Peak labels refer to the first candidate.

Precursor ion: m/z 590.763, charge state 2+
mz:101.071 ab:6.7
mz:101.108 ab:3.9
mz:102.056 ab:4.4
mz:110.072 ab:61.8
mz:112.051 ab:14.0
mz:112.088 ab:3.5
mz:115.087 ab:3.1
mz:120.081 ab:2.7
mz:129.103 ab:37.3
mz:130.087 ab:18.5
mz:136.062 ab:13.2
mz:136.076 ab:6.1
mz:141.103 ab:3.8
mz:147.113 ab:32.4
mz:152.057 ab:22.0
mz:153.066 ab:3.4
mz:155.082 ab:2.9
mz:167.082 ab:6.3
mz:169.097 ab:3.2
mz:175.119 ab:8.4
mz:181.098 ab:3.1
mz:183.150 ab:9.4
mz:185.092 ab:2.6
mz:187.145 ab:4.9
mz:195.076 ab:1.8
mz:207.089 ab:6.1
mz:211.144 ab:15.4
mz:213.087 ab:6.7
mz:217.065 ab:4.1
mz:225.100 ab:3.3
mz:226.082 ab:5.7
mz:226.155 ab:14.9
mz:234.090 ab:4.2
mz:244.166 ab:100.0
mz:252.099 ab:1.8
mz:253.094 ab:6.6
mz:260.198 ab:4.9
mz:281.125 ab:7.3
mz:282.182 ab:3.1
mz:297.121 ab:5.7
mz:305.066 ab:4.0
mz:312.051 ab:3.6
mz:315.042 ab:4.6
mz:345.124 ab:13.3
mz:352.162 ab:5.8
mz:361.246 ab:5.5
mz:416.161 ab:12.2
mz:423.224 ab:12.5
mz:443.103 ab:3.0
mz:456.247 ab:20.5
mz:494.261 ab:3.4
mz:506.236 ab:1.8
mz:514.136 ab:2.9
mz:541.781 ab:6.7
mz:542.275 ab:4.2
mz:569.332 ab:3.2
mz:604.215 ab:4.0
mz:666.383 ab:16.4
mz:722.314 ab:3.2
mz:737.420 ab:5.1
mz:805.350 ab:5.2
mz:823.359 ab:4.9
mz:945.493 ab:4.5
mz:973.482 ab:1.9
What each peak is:
| m/z | ion |
|---|---|
| 147.113 | y1 +K |
| 260.198 | y2 +L |
| 361.246 | y3 +T |
| 305.066 | b2 +HS(ph) |
| 604.215 | b5 +GLE |
| 129.103 | y1-H2O |
| 130.087 | y1-NH3 |
| 945.493 | y9-H3PO4 |
| 207.089 | b2-H3PO4 |
| 506.236 | b5-H3PO4 |
| 722.314 | b7-H3PO4 |
| 823.359 | b8-H3PO4 |
| 541.781 | parent-H3PO4^2 |
| 101.108 | Imm-K |
| 102.056 | Imm-E |
| 110.072 | Imm-H |
Top candidate: HS(ph)GLESETLK - 99%
Chemical formula: C46H78N13O21P
Theoretical neutral mass: 1179.5173 Da
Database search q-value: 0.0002
Protein match: AMI1 protein (eat-3, Q7SDY4)
Position in protein: 407-416
Observed mass: 1179.511 Da
Order not fixed by the main ion series: H1-S2, G3-E5, S6-E7

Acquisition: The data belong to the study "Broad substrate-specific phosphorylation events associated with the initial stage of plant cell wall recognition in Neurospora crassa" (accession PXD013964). The sample was prepared from Neurospora crassa. Sample conditions: strain: FGSC 2489; genotype: wild type; medium: Vogel's salts, pre-grown on 2% sucrose; treatment: D-xylose; dose: 2 mM; time: 2 minute; extract: IMAC phosphopeptide enrichment. The enzyme used for digestion was trypsin. The spectra were recorded on Q Exactive.